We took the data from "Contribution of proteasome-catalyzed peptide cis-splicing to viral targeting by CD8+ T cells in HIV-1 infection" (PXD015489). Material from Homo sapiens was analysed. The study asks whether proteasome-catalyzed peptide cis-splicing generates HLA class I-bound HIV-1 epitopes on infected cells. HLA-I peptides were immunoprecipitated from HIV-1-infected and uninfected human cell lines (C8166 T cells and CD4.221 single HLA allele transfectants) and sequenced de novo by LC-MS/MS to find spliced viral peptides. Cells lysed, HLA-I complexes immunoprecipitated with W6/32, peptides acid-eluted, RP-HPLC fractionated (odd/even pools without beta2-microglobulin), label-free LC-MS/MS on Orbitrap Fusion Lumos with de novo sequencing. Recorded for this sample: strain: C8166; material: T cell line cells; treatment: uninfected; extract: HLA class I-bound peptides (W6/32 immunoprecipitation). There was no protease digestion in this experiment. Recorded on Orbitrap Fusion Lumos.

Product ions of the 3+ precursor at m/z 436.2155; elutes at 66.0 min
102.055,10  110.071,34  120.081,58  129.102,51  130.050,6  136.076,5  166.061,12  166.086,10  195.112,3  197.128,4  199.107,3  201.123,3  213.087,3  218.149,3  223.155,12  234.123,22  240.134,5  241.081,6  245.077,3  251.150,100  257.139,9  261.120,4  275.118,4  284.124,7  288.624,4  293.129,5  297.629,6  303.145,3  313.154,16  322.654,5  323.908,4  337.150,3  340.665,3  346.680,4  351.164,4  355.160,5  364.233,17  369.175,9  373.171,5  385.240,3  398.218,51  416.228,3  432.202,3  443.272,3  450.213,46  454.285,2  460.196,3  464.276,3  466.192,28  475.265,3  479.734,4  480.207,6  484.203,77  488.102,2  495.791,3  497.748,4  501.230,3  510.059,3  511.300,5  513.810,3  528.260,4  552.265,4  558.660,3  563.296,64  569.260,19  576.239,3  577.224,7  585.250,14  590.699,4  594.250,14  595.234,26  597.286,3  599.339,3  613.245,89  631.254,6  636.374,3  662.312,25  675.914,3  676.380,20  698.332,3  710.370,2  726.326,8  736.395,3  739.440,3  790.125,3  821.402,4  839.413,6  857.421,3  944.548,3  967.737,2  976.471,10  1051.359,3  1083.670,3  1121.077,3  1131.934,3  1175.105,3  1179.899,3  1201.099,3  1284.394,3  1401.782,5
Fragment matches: a1 (102.055) | imm H (110.071) | imm F (120.081) | y1 (166.086) | LH-CO internal (223.155) | b2-H2O (241.081) | DE internal (245.077) | LH internal (251.150) | y2 (313.154) | EKD-H2O internal (355.160) | LLH internal (364.233) | b3-H2O (369.175) | EKD internal (373.171) | LHF internal (398.218) | y3-H2O (432.202) | y3 (450.213) | b4-H2O (484.203) | b8^2 (497.748) | LLHF internal (511.300) | y4 (563.296) | b5-H2O (613.245) | b5 (631.254) | y5 (676.380) | b6-H2O (726.326) | b7-H2O (839.413) | b7 (857.421) | b8-H2O (976.471)
First choice: EEKDELLHFF (confidence 99%)
Modifications: none | Molecular formula: C61H87N13O19 | Calculated mass: 1305.6241 Da | Matched intensity: 61% | Taxon: Homo sapiens | Neutral mass: 1305.625 Da | Residues the ladder does not order: E1-E5